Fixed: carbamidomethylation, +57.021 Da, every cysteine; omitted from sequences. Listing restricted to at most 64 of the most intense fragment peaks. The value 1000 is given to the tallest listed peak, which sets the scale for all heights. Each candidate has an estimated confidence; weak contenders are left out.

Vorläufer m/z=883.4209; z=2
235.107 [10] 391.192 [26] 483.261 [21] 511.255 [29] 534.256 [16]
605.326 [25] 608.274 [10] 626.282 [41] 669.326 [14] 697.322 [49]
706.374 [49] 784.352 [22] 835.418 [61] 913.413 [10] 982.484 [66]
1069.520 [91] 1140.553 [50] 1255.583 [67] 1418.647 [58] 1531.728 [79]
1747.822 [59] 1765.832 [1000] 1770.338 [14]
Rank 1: YALYDASFETK[+86.0368]ESR, 0.90
Modified residues: hydroxyisobutyrylation on K11
Elemental formula: C79H116N18O28
Precursor error: +3.7 ppm
Share of listed intensity explained: 95%
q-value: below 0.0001
Protein: Destrin (Dstn, Q9R0P5)
Protein's organism: Mus musculus
Order not fixed by the main ion series: Y1-A2, E12-R14
Assigned peaks:
235.107 [10] [b_2] 391.192 [26] [y_3] 483.261 [21] [a_4] 511.255 [29] [b_4] 534.256 [16] [n/a]
605.326 [25] [y_4] 608.274 [10] [b_5-H2O] 626.282 [41] [b_5] 669.326 [14] [a_6] 697.322 [49] [b_6]
706.374 [49] [y_5] 784.352 [22] [b_7] 835.418 [61] [y_6] 913.413 [10] [b_8-H2O] 982.484 [66] [y_7]
1069.520 [91] [y_8] 1140.553 [50] [y_9] 1255.583 [67] [y_10] 1418.647 [58] [y_11] 1531.728 [79] [y_12]
1747.822 [59] [n/a] 1765.832 [1000] [precursor] 1770.338 [14] [n/a]

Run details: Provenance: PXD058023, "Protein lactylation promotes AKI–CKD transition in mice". The origin of the sample is Mus musculus. Sample conditions: material: kidney. Proteins were proteolysed with trypsin. Acquired on timsTOF Pro. Fragment m/z values are singly charged equivalents where a charge could be assigned, and as recorded otherwise.